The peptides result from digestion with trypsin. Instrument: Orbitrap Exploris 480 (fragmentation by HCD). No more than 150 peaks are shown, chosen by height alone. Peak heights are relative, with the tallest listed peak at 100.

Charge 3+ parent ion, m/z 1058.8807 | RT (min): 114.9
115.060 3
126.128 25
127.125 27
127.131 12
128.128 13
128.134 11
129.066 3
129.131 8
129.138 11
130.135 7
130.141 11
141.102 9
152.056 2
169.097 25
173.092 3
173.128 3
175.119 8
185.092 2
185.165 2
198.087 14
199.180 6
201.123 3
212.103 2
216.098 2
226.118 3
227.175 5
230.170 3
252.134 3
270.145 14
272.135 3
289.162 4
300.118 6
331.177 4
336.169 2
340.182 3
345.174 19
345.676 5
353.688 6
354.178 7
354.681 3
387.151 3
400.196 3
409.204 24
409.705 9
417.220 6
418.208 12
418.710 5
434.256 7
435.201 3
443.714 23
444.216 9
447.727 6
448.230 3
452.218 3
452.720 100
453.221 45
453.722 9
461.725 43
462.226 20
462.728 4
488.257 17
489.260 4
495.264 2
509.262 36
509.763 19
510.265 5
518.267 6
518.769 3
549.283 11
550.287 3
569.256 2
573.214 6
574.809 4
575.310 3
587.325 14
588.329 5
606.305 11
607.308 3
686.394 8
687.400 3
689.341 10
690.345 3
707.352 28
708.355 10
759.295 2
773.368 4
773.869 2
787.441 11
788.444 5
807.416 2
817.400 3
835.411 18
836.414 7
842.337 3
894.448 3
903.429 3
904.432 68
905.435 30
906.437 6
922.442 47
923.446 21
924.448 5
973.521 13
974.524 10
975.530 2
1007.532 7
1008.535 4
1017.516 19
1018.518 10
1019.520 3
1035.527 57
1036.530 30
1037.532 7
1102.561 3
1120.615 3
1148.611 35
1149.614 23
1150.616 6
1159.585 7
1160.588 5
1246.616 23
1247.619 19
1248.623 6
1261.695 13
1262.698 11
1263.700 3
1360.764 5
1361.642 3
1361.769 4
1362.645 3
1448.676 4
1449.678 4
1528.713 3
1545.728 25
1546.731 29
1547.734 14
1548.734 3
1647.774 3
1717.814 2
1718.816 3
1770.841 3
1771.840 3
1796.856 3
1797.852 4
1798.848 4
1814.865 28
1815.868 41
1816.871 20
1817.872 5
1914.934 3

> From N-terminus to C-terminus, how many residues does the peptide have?
Its length is 27 residues.

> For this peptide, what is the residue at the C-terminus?
Arginine, symbol R.

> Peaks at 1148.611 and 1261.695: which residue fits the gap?
Taking the difference yields 113.084, in agreement with leucine or isoleucine (L/I), residue mass 113.084.

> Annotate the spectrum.
y1 (175.119), y2 (289.162), y3 (417.220), y4 (488.257), y5 (587.325), y6 (686.394), y7 (787.441), y8 (973.521), y9 (1102.561), y10 (1159.585), y11 (1246.616), y12 (1361.642), y13 (1448.676), y14 (1545.728), y14(2+) (773.368), y16 (1717.814), y17 (1814.865), b1 (434.256), b2 (549.283), b3 (606.305), b4 (707.352), b5 (835.411), b6 (922.442), b7 (1035.527), b8 (1148.611), b9 (1261.695), b10 (1360.764), y2-17 (272.135), y3-17 (400.196), y14-17 (1528.713), y17-18 (1796.856), y17-17 (1797.852), b4-18 (689.341), b5-18 (817.400), b6-18 (904.432), b7-18 (1017.516), a5 (807.416), a6 (894.448), a7 (1007.532), a8 (1120.615), int PA-28 (141.102), int PA (169.097), int AT (173.092), int SL-28 (173.128), int PS (185.092), int QS-18 (198.087), int LI-28 (199.180), int SL (201.123), int QS (216.098), int LI (227.175), int PAT-18 (252.134), int PAT (270.145), int PSD (300.118), int PSDS (387.151), int PATPSD (569.256), int PSDSGE (573.214), reporter ion (126.128), reporter ion (127.125), reporter ion (127.131), reporter ion (128.128), reporter ion (128.134), reporter ion (129.131), reporter ion (129.138), reporter ion (130.135), reporter ion (130.141), y4 13C (489.260), b2 13C (550.287), y5 13C (588.329), b3 13C (607.308), y6 13C (687.400), b4-18 13C (690.345), b4 13C (708.355), y14(2+) 13C (773.869), y7 13C (788.444), b5 13C (836.414), b6-18 13C (905.435), b6-18 13C2 (906.437), b6 13C (923.446), b6 13C2 (924.448), y8 13C (974.524), y8 13C2 (975.530), a7 13C (1008.535), b7-18 13C (1018.518), b7-18 13C2 (1019.520), b7 13C (1036.530), b7 13C2 (1037.532), b8 13C (1149.614), b8 13C2 (1150.616), y10 13C (1160.588), y11 13C (1247.619), y11 13C2 (1248.623), b9 13C (1262.698), b9 13C2 (1263.700), b10 13C (1361.769), y12 13C (1362.645), y13 13C (1449.678), y14 13C (1546.731), y14 13C2 (1547.734), y14 13C3 (1548.734), y16 13C (1718.816), y17-17 13C (1798.848), y17 13C (1815.868), y17 13C2 (1816.871), y17 13C3 (1817.872)

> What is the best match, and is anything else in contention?
[TMTpro]-EDGTQSLIIVPATPSDSGEWTVVAQNR (confidence 0.99)

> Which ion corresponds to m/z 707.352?
The peak at m/z 707.352 is assigned to b4, which represents the first 4 residues (EDGT), charge 1+.

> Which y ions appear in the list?
y1, y2, y3, y4, y5, y6, y7, y8, y9, y10, y11, y12, y13, y14, y16 and y17.

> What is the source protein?
Titin (TTN, Q8WZ42), residues 1509 to 1535.

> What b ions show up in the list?
b1, b2, b3, b4, b5, b6, b7, b8, b9 and b10.